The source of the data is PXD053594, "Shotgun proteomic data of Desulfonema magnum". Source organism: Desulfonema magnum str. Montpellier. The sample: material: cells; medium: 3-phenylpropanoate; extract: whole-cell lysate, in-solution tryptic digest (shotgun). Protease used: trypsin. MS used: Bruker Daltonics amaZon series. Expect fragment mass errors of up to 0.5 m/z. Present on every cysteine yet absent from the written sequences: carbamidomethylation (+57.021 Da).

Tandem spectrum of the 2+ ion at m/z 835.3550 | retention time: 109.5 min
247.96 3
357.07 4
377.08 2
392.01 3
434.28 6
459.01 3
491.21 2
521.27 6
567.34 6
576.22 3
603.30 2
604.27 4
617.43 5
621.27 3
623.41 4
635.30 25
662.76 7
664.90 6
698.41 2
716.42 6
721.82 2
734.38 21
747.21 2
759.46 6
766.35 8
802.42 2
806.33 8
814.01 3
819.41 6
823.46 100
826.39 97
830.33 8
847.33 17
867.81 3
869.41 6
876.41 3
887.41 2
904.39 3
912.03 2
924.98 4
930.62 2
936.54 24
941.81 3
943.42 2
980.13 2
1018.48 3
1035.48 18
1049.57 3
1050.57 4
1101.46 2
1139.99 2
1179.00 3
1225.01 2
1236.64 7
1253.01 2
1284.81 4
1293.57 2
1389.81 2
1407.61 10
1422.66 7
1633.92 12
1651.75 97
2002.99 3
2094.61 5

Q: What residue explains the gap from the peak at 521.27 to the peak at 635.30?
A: Subtraction gives 114.03, which matches the residue mass of asparagine (N) (114.04).

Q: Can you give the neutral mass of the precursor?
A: Subtract 1.00728 from the m/z and multiply the result by 2: 1668.695 Da.

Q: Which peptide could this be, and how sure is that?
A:
1. DFDDQLIGMNSGETK - 99%

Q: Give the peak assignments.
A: 823.46 = y8, 826.39 = precursor-H2O++, 635.30 = y6, 936.54 = y9, 734.38 = b6, 1035.48 = b9, 847.33 = b7, 1407.61 = y13, 766.35 = y7, 806.33 = y8-NH3, 830.33 = b7-NH3, 1236.64 = b11, 1422.66 = b13, 716.42 = b6-H2O, 521.27 = y5, 434.28 = y4, 819.41 = a7, 617.43 = y6-H2O, 604.27 = b5-NH3, 1049.57 = y10, 1018.48 = b9-NH3, 621.27 = b5, 876.41 = a8, 904.39 = b8, 887.41 = b8-NH3, 1293.57 = b12, 1389.81 = y13-H2O, 603.30 = b5-H2O

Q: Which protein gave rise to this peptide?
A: Trigger factor (tig, A0A975BN53), residues 200 to 214.

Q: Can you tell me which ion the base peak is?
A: m/z 823.46 = y8; the last 8 residues (GMNSGETK), charge 1+.